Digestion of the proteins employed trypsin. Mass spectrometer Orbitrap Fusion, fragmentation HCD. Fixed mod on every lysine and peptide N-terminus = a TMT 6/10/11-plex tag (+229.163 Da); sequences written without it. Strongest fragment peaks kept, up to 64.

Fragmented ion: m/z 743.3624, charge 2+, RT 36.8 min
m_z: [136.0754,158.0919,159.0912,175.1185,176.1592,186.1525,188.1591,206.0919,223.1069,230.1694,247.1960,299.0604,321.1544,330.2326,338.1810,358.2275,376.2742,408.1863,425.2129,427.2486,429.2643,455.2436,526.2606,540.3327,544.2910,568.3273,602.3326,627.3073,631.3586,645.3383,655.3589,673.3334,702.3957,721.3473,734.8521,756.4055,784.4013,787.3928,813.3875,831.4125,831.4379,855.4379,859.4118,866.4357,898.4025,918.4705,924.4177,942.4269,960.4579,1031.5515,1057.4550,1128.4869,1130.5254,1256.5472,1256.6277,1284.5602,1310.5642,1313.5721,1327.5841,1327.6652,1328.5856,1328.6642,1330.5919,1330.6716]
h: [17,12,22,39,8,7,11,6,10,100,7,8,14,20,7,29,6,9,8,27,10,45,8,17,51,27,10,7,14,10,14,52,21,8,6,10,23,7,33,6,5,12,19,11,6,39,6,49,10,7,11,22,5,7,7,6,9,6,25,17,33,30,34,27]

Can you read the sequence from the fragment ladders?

Precursor m/z 743.3624, charge 2+, neutral mass 1484.710 Da.

y series (read from the C-terminus; start 19.018, water plus a proton):
y1 175.1185: +156.1007 = R
y2 338.1810: +163.0625 = Y
y3 425.2129: +87.0319 = S
y4 526.2606: +101.0477 = T
y5 627.3073: +101.0467 = T
y6 813.3875: +186.0802 = W
y7 942.4269: +129.0394 = E
y8 1057.4550: +115.0281 = D
y9 1128.4869: +71.0319 = A
End of the y ladder to MH+: 357.23 = Q with the terminal +229.16

Here is the b series, read from the N-terminus and starting from a proton (1.007):
b1 358.2275: +357.2202 = Q with the terminal +229.16
b2 429.2643: +71.0368 = A
b3 544.2910: +115.0267 = D
b4 673.3334: +129.0424 = E
b5 859.4118: +186.0784 = W
b6 960.4579: +101.0461 = T

Calculated mass 1484.710 Da; matched peptide QADEWTTSYR.

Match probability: 99%
Matched peaks: tag ion (230.1694), b4 (673.3334), b3 (544.2910), y7 (942.4269), y1 (175.1185), y6 (813.3875), b1 (358.2275), y9 (1128.4869), immonium W (159.0912), a1 (330.2326), b5 (859.4118), immonium Y (136.0754), y2-NH3 (321.1544), y1-NH3 (158.0919), y8 (1057.4550), a4 (645.3383), b2 (429.2643), b6 (960.4579), y3-NH3 (408.1863), y4 (526.2606), y3 (425.2129), y2 (338.1810), y5 (627.3073), y7-H2O (924.4177), a5 (831.4125), parent-NH3++ (734.8521), b8-H2O (1130.5254)